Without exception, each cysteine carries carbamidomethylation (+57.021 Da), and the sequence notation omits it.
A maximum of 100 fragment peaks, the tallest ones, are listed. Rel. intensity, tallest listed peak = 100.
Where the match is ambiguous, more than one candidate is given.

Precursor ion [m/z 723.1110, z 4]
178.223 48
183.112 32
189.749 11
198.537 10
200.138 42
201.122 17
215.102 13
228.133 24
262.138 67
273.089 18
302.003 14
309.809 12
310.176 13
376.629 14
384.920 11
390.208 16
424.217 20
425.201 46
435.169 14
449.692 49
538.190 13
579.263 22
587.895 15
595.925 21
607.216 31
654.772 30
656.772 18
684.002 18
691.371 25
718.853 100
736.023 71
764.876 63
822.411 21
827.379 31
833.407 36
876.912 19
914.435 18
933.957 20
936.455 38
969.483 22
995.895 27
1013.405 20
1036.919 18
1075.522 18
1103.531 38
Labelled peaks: 183.112 -> TV-H2O internal | 200.138 -> a2 | 201.122 -> TV internal | 215.102 -> VD internal | 228.133 -> b2 | 310.176 -> b3-NH3 | 390.208 -> y3 | 424.217 -> b4-H2O | 425.201 -> b4-NH3 | 691.371 -> y6 | 718.853 -> p-NH3^4 | 736.023 -> y21^3 | 764.876 -> y14^2 | 822.411 -> y7 | 833.407 -> y15^2 | 936.455 -> y8 | 1103.531 -> y21^2
Top hit: QVVDIEGPDATVHPTSGHLNMTTVSQR
Confidence: very likely
Mods: none
Elemental formula: C121H197N37O43S
Theoretical neutral mass: 2888.4087 Da
Share of listed intensity explained: 49%
Bonds covered: 8 of 26
Stretches of unproven order: Q1-V2, V3-E6, G7-V12, P14-L19, T22-V24, S25-R27

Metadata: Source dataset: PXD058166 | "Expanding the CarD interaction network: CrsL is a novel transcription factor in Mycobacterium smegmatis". The sample under study is from Mycolicibacterium smegmatis. Experimental condition: material: cells; genotype: CarD-FLAG; treatment: anhydrotetracycline induction; dose: 1 ng/mL anhydrotetracycline; time: stationary phase (24 h); medium: Middlebrook 7H9 with 0.2% glycerol and 0.05% Tween 80; extract: anti-FLAG immunoprecipitation eluate. The digesting enzyme was trypsin. These are HCD spectra acquired on Orbitrap Fusion Lumos.